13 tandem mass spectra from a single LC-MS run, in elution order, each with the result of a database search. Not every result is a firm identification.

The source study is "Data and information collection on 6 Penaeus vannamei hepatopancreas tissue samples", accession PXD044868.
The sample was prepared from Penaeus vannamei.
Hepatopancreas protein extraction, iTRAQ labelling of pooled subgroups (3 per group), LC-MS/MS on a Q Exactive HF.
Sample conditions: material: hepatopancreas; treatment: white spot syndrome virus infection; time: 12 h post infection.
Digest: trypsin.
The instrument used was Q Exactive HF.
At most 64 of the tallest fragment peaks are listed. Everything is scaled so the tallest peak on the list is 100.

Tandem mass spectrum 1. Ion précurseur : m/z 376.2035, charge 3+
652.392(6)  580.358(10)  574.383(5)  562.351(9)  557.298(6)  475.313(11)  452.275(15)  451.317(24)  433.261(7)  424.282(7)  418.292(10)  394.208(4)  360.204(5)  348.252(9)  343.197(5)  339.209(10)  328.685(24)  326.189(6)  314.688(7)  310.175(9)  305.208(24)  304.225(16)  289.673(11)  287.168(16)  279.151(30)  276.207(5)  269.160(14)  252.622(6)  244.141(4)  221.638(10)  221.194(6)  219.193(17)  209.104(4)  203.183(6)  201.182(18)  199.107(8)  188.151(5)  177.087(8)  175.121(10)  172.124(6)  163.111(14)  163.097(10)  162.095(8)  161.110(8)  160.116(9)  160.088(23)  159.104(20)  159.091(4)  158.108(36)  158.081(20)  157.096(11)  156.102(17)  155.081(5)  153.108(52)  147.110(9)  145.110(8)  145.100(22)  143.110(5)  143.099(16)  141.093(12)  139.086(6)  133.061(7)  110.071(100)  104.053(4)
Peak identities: no ion series assigned
Candidate peptides: unidentified

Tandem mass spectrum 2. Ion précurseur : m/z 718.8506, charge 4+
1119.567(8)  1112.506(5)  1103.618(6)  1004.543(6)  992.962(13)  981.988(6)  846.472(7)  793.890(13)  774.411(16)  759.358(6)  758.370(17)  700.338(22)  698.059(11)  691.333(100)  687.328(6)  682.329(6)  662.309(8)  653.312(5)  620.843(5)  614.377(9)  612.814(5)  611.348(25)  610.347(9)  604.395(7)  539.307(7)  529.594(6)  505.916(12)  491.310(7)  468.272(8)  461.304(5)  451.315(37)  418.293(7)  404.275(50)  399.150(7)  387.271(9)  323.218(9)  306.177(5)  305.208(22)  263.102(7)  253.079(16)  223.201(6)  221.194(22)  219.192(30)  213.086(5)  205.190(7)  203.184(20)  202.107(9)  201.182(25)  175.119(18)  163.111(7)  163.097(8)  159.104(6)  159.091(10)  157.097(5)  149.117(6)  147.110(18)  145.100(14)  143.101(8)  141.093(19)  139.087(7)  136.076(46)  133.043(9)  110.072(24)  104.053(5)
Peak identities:
- immonium Y, 136.076
- y1, 451.315
- y2, 611.348
- immonium H, 110.072
- b10^2+, 758.370
- y3, 774.411
- b15^2+, 992.962
- b11^2+, 793.890
- b10^3+, 505.916
- immonium C(cam), 133.043
- b15^3+, 662.309
- int(DAPD), 399.150
- b7, 1103.618
- b11^3+, 529.594
- b6, 1004.543
- y2^2+, 306.177
- b8^2+, 620.843
- immonium M, 104.053
Candidate peptides:
1. (+304.21)-RPLDSMVHC(+57.02)DAPDGEIYC(+57.02)K(+304.21) via the M+1 peak (confidence 99%)

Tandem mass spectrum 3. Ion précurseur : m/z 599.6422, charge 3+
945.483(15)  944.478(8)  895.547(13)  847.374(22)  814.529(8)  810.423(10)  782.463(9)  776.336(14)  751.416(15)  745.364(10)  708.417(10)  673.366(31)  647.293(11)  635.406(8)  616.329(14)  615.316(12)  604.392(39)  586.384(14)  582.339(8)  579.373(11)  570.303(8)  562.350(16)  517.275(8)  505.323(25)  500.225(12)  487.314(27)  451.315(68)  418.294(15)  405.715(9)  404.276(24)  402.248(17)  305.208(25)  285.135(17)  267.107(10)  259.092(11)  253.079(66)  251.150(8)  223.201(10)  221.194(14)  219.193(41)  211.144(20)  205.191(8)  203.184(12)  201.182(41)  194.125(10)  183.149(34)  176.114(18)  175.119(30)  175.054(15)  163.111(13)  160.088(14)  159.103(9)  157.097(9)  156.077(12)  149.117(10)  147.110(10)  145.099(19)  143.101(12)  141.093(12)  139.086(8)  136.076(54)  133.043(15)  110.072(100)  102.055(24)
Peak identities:
- immonium H, 110.072
- y1, 451.315
- immonium E, 102.055
- b7, 847.374
- b2, 285.135
- y2-NH3, 562.350
- b6, 776.336
- b4, 500.225
- b5, 647.293
- y2, 579.373
- y3, 708.417
Candidate peptides:
1. HFTNFEALEEQK(+304.21) (confidence 99%)

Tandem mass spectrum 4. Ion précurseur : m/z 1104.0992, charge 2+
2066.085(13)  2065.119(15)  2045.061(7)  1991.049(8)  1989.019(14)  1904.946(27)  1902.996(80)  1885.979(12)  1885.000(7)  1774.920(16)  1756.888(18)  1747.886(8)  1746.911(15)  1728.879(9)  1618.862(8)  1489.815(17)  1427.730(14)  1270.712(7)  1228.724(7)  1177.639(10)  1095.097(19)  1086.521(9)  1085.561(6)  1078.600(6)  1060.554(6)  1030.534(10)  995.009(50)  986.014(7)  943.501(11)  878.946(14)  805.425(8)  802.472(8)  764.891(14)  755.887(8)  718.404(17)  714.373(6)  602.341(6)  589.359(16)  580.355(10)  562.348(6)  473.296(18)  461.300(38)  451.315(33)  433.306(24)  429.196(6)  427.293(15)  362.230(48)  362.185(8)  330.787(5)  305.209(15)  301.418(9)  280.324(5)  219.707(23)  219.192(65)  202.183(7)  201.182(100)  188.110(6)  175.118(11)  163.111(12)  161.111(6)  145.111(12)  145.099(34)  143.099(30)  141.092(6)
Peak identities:
- b1, 362.230
- b2, 461.300
- y1, 451.315
- a2, 433.306
- prec-H2O^2+, 1095.097
- b14, 1756.888
- b4, 718.404
- y11, 1489.815
- b3, 589.359
- y13, 1746.911
- b11, 1427.730
- y2, 580.355
- b9, 1177.639
- y13-H2O, 1728.879
- b5, 805.425
- y12, 1618.862
- y8, 1228.724
- b8-H2O, 1060.554
- y2-H2O, 562.348
Candidate peptides:
1. (+304.21)-GVQESSSVVVETVEK(+304.21) plus a sodium ion in place of a proton (+21.982 Da), site not determined (confidence 90%)

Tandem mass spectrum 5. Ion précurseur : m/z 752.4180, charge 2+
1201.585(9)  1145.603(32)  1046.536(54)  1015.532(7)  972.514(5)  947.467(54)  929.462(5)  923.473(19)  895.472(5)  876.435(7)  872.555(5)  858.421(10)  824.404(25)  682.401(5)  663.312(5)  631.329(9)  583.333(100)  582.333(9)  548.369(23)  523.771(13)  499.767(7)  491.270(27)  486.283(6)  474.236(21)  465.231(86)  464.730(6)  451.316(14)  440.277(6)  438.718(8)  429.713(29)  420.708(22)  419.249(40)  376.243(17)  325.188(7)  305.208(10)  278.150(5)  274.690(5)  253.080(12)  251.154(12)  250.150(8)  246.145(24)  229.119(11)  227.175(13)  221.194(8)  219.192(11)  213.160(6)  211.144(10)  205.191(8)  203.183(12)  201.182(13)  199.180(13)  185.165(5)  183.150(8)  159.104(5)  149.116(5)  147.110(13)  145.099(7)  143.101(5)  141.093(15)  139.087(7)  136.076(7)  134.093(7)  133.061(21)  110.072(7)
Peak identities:
- b7, 947.467
- b8, 1046.536
- b1, 419.249
- b9, 1145.603
- y2, 246.145
- y1, 133.061
- y2-NH3, 229.119
- b6-H2O, 858.421
- b3, 631.329
- b6, 876.435
- b7-H2O, 929.462
Candidate peptides:
1. (+304.21)-NPDGSTAVVILN (confidence 99%)

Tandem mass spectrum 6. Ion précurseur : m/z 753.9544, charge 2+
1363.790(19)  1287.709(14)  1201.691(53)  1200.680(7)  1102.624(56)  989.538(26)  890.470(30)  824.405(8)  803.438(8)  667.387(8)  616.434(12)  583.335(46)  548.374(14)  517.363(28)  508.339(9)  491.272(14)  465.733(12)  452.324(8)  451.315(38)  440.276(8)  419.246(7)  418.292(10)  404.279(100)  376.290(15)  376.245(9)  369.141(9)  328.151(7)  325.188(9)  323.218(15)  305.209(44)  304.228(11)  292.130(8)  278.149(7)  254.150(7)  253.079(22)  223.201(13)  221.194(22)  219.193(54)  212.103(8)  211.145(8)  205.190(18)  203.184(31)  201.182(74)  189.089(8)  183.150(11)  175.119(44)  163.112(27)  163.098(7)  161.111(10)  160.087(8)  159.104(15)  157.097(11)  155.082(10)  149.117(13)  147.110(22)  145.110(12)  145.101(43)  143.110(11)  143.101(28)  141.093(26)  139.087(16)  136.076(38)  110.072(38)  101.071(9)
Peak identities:
- b1, 404.279
- y11, 1102.624
- b10-H2O isotope, 1201.691
- y1, 175.119
- y9, 890.470
- b2, 517.363
- y10, 989.538
- a1, 376.290
- b3, 616.434
- y8, 803.438
- b10-H2O, 1200.680
Candidate peptides:
1. (+304.21)-VLVSNAATSALR via the M+1 peak (confidence 75%)

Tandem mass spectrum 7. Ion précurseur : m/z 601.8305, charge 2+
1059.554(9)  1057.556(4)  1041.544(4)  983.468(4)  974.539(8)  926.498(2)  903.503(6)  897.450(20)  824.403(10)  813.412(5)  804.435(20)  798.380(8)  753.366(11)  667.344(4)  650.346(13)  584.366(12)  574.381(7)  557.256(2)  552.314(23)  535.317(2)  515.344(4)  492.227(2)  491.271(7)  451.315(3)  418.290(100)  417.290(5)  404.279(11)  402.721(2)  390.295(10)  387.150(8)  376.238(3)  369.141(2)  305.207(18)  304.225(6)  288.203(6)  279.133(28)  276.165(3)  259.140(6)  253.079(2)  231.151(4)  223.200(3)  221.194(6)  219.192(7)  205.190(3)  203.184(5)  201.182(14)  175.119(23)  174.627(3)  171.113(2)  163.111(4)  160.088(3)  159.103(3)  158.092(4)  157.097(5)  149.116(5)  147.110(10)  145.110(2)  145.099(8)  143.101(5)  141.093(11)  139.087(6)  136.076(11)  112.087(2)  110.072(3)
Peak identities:
- y1, 175.119
- y4, 552.314
- b3, 650.346
- b1, 404.279
- immonium Y, 136.076
- y6, 798.380
- y2-NH3, 259.140
- b4, 813.412
- y1-NH3, 158.092
- y5, 667.344
- y2, 276.165
- b2, 535.317
- immonium R-NH3, 112.087
- b5, 926.498
Candidate peptides:
1. (+304.21)-VMDYITR via the M+1 peak (confidence 99%)

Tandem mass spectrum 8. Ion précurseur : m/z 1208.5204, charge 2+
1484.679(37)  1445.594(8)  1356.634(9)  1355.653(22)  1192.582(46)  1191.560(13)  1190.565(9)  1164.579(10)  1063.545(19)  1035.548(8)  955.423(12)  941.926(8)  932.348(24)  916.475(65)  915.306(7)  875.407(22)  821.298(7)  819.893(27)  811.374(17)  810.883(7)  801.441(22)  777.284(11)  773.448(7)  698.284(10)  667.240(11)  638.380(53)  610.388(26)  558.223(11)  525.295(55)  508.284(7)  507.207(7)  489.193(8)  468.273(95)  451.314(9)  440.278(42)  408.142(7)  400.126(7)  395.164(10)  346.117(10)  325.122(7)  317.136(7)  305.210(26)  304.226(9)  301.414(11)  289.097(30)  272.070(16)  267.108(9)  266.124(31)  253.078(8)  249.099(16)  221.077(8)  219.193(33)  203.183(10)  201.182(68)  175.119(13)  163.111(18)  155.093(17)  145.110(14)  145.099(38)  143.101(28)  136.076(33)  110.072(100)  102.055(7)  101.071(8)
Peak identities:
- immonium H, 110.072
- b1, 468.273
- b5, 916.475
- b2, 525.295
- b3, 638.380
- b7, 1192.582
- a1, 440.278
- b9, 1484.679
- immonium Y, 136.076
- int(HQ), 266.124
- int(QC(+57.02)), 289.097
- a3, 610.388
- y8, 932.348
- b8, 1355.653
- b11^2+, 875.407
- b4, 801.441
- b6, 1063.545
- b10^2+, 811.374
- int(EH-H2O), 249.099
- b12^2+, 955.423
- y6, 667.240
- y7-H2O, 777.284
- int(C(+57.02)QG), 346.117
- int(EHQ), 395.164
- int(EH), 267.108
- y5-H2O, 489.193
- a6, 1035.548
- immonium Q, 101.071
- y2, 221.077
- y5, 507.207
- a4, 773.448
- immonium E, 102.055
Candidate peptides:
1. (+304.21)-YGLYDFEYEHQC(+57.02)QGTSD (confidence 99%)

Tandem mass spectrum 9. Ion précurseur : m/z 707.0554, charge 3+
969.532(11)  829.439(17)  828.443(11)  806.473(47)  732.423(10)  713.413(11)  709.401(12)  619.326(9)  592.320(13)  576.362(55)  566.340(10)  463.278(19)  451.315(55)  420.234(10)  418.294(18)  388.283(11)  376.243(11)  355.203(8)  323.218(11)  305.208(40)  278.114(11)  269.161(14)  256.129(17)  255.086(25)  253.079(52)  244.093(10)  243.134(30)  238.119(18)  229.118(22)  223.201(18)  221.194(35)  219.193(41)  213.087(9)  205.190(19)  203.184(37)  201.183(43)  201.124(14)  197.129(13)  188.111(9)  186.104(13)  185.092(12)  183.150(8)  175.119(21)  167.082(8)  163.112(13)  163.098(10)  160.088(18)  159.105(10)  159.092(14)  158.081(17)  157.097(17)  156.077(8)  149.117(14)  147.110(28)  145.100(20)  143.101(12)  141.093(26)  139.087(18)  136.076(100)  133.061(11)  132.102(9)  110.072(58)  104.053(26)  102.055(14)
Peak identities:
- immonium Y, 136.076
- b3, 576.362
- b5, 806.473
- whole tag, 305.208
- y2-H2O, 243.134
- immonium M, 104.053
- b2, 463.278
- immonium E, 102.055
- b6, 969.532
- y1, 132.102
Candidate peptides:
1. (+304.21)-GTLMVYNEDK(+304.21)VEL (confidence 40%)

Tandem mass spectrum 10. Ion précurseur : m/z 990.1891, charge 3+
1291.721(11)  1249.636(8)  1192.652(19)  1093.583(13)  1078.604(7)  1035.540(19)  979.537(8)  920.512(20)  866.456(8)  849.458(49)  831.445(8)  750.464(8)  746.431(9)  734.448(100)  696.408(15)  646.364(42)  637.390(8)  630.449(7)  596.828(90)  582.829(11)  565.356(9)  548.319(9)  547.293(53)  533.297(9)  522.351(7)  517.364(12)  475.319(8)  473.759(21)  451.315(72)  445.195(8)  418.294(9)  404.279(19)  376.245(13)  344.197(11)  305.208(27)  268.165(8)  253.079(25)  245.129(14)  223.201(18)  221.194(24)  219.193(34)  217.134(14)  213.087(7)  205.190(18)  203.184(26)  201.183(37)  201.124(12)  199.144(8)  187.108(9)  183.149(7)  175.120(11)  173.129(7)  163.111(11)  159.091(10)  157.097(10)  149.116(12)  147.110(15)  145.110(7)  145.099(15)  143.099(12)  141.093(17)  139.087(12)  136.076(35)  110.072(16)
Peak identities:
- b8^2+, 596.828
- y1, 451.315
- b7^2+, 547.293
- b5, 849.458
- b9^2+, 646.364
- b6^2+, 473.759
- y5, 920.512
- y6, 1035.540
- b8, 1192.652
- int(PF), 245.129
- int(PF-CO), 217.134
- b7, 1093.583
- int(SL), 201.124
- int(PFV), 344.197
- b9, 1291.721
- immonium W, 159.091
- int(VS), 187.108
- y2, 637.390
- b5-H2O, 831.445
- int(SLED), 445.195
- y8, 1249.636
- int(VV), 199.144
- int(SL-CO), 173.129
- int(DP), 213.087
Candidate peptides:
1. K(+304.21)DVSDPFVVVSLEDVDGEPWK(+304.21) (confidence 60%)
2. (+304.21)-KDVSDPFVVVSLEDVDGEPWK(+304.21) (confidence 40%)
The fragments leave the site open.

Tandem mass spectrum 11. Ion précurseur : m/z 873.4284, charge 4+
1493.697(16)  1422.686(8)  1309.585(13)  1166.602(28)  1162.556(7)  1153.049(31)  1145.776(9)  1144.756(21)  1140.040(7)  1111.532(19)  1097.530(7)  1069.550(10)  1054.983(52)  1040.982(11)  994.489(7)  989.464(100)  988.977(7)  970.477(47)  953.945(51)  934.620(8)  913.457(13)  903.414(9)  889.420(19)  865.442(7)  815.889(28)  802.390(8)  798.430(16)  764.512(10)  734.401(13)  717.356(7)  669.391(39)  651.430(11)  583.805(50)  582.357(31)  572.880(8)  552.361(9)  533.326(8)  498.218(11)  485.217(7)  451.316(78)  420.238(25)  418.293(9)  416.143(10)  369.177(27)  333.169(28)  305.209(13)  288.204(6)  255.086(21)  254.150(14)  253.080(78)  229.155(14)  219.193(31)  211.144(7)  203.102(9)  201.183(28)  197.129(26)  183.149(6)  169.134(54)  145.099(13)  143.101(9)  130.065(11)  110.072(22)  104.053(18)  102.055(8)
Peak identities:
- b15^2+, 989.464
- y1, 451.316
- int(PV-CO), 169.134
- b16^2+, 1054.983
- b14^2+, 953.945
- y8^2+, 583.805
- y6, 970.477
- y3, 669.391
- b18-H2O^2+, 1153.049
- y2, 582.357
- y8, 1166.602
- b12^2+, 815.889
- int(PVGD), 369.177
- int(PV), 197.129
- b1, 420.238
- immonium H, 110.072
- b17^2+, 1111.532
- b13^2+, 889.420
- immonium M, 104.053
- b11, 1493.697
- y4, 798.430
- int(PVG), 254.150
- b4, 734.401
- b9, 1309.585
- y5, 913.457
- int(PVGDE), 498.218
- y7, 1069.550
- b10, 1422.686
- immonium E, 102.055
- b2, 533.326
- b8-H2O, 1162.556
- b6, 994.489
- b5, 865.442
- int(AHFE), 485.217
Candidate peptides:
1. (+304.21)-DLSNMEEGEIAHFEAMLTPVGDESMK(+304.21) via the M+2 peak (confidence 99%)

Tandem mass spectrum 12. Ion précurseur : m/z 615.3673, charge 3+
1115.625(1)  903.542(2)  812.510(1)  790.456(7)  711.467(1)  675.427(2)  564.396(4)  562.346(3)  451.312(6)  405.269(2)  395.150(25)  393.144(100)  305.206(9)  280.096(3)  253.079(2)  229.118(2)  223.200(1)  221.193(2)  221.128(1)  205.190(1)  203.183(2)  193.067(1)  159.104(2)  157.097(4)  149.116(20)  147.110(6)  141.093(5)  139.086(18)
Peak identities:
- b5, 790.456
- y1, 451.312
- y2, 564.396
- b3, 562.346
- b4, 675.427
- b6, 903.542
- y3, 711.467
- b8-H2O, 1115.625
- y4, 812.510
Candidate peptides:
1. (+304.21)-SGILDLETFLK(+304.21) (confidence 90%)

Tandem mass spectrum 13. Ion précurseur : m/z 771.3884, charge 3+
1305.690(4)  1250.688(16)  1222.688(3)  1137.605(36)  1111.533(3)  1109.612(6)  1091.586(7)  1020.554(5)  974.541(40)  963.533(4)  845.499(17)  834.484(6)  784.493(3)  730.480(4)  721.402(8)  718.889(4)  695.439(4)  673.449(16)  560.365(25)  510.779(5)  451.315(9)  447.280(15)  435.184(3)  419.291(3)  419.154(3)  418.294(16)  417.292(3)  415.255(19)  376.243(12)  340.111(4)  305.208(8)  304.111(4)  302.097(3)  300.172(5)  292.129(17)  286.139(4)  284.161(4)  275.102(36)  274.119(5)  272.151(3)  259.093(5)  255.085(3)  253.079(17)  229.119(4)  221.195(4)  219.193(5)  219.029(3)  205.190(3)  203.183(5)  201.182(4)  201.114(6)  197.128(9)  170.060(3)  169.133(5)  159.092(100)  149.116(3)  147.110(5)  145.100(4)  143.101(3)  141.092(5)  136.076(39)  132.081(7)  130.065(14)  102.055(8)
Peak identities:
- immonium W, 159.092
- b1, 418.294
- y1-H2O, 102.055
- b4, 721.402
- b8, 1091.586
- b5, 834.484
- b7, 1020.554
- b6, 963.533
- int(SSE), 304.111
- b10, 1305.690
- int(AVD), 286.139
Candidate peptides:
1. (+304.21)-ISSELEGAVDLSWAAGSNTT (confidence 80%)